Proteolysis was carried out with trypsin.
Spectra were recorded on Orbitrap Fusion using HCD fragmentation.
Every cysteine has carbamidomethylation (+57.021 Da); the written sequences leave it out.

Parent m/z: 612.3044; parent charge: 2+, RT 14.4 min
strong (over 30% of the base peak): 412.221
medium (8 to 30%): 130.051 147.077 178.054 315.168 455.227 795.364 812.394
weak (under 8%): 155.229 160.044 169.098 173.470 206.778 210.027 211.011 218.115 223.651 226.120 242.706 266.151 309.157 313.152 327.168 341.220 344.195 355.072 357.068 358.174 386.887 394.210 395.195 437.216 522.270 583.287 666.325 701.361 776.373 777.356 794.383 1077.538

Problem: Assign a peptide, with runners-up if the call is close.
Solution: VGNSPQTQPPAQ
Assignment confidence: confident

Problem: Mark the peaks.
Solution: 147.077 is y1, 218.115 is y2, 315.168 is y3, 412.221 is y4, 358.174 is b4, 455.227 is b5, 583.287 is b6, 812.394 is b8, 1077.538 is b11, 130.051 is y1-NH3, 394.210 is y4-H2O, 395.195 is y4-NH3, 437.216 is b5-H2O, 666.325 is b7-H2O, 794.383 is b8-H2O, 795.364 is b8-NH3, 169.098 is PA internal, 226.120 is PQ internal, 266.151 is PPA internal, 309.157 is PQT-H2O internal, 313.152 is SPQ internal, 327.168 is PQT internal

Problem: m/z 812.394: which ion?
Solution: m/z 812.394 is assigned as b8, that is, the first 8 residues (VGNSPQTQ), charge 1+.

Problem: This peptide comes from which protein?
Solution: Integration host factor subunit beta (ihfB, Q1Q201, Kuenenia stuttgartiensis), residues 92 to 103.